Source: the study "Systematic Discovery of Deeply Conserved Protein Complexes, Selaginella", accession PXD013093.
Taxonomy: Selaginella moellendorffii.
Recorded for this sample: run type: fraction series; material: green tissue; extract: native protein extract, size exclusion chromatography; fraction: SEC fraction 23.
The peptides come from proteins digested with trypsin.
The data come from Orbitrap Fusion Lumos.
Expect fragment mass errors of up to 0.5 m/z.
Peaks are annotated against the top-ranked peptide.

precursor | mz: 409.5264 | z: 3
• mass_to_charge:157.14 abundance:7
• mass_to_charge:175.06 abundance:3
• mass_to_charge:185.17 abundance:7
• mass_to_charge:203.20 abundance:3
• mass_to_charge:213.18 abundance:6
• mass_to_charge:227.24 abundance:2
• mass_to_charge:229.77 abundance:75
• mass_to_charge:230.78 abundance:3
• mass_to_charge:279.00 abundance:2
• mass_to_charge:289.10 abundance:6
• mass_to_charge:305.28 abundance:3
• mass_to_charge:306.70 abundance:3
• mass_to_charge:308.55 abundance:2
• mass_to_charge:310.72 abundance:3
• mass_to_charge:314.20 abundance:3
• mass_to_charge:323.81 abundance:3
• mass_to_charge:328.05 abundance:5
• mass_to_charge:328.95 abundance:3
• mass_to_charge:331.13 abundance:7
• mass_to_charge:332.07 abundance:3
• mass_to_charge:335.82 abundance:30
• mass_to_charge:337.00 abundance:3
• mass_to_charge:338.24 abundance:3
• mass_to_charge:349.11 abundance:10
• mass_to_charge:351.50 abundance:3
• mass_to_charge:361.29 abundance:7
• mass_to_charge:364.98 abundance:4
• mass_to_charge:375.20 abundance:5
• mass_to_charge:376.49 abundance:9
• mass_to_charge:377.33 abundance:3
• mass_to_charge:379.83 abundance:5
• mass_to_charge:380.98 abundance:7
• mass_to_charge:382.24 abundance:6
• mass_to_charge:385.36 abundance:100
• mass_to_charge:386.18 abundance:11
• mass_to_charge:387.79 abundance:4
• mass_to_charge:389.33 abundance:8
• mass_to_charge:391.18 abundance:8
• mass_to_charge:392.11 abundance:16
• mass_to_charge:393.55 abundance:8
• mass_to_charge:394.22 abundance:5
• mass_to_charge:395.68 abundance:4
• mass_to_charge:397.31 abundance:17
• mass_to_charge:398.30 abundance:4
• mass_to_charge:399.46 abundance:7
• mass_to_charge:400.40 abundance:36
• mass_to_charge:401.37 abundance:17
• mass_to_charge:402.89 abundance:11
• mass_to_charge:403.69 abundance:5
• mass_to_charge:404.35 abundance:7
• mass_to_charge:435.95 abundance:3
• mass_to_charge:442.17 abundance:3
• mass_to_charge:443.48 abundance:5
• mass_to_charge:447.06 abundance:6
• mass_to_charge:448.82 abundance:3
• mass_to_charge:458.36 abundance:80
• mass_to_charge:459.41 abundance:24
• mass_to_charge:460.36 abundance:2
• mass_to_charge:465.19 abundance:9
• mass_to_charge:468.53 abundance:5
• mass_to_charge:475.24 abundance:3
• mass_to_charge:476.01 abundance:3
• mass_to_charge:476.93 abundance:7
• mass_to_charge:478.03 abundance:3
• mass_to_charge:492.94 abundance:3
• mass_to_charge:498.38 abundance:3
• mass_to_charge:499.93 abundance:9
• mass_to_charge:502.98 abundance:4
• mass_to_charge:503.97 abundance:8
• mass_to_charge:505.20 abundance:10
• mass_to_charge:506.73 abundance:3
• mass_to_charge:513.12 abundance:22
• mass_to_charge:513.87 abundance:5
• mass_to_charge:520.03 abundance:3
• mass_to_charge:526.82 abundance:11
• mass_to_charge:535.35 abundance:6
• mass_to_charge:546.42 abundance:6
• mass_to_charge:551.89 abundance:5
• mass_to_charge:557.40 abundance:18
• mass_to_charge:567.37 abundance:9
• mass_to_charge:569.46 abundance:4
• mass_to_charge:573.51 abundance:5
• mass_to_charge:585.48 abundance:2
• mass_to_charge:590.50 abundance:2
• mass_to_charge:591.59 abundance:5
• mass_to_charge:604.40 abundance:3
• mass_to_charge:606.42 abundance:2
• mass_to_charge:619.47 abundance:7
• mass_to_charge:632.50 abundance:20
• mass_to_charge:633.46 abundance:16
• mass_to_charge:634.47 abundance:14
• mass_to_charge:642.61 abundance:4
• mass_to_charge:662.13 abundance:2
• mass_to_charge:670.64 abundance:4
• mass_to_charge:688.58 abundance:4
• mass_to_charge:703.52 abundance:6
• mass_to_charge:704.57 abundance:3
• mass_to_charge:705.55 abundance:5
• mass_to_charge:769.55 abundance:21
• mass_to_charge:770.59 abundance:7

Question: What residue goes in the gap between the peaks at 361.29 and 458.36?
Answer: The spacing comes out at 97.07. That corresponds to proline (P), residue mass 97.05.

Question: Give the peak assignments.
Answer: 203.20 b2 | 229.77 y4^2+ | 335.82 y6^2+ | 361.29 y3 | 376.49 b7-H2O^2+ | 385.36 b7^2+ | 400.40 y7^2+ | 458.36 y4 | 459.41 y4 M+1 | 513.12 y9^2+ | 526.82 b10^2+ | 557.40 b5 | 769.55 b7 | 770.59 b7 M+1

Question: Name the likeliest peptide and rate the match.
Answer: SDKPEPDPEGR
Estimated probability: 0.99